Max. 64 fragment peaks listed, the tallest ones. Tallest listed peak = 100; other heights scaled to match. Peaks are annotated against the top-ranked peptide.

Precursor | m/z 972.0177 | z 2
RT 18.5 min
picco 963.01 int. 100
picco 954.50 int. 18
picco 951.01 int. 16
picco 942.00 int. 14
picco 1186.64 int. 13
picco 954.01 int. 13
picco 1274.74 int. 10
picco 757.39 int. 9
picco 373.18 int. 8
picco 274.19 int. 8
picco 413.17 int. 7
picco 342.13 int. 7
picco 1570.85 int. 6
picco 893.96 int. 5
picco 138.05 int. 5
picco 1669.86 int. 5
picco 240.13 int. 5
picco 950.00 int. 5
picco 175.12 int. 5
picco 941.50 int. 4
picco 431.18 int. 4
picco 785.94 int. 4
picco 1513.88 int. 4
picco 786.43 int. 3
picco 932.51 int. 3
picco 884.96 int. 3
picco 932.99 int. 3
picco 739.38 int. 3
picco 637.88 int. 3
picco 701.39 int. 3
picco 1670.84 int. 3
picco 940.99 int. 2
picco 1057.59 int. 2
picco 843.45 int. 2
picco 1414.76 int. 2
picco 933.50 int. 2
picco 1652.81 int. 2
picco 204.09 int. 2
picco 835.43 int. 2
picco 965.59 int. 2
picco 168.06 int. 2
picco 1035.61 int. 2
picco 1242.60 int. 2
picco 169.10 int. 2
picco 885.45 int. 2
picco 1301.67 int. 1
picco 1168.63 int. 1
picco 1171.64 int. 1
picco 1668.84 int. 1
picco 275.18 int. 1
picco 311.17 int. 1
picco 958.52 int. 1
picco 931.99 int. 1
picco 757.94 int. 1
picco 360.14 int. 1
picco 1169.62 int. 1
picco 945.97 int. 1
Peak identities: 175.12 y1 +R, 274.19 y2 +V, 701.39 y6, 958.52 y8 +KE, 1057.59 y9 +V, 1186.64 y10 +E, 1301.67 y11 +D, 1414.76 y12 +L, 1570.85 y13 +R, 843.45 y14^2+ +D, 373.18 b3 +TRD, 757.39 b6 +RLD, 1669.86 b14, 835.43 b14^2+, 884.96 b15^2+ +V, 941.50 y8-NH3, 1168.63 y10-H2O, 1169.62 y10-NH3, 1668.84 y14-NH3, 739.38 b6-H2O, 1652.81 b14-NH3, 963.01 precursor-H2O^2+
Ranked matches: {"TRDRLDEVKEQVAEVR": "99%"}
Formula: C80H139N27O29 | Monoisotopic mass: 1942.0232 Da

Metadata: The sample was taken from Homo sapiens. Conditions of this sample: material: extracellular vesicles from monocyte-derived macrophages. The enzyme used for digestion was trypsin. Fragment ions were generated by HCD.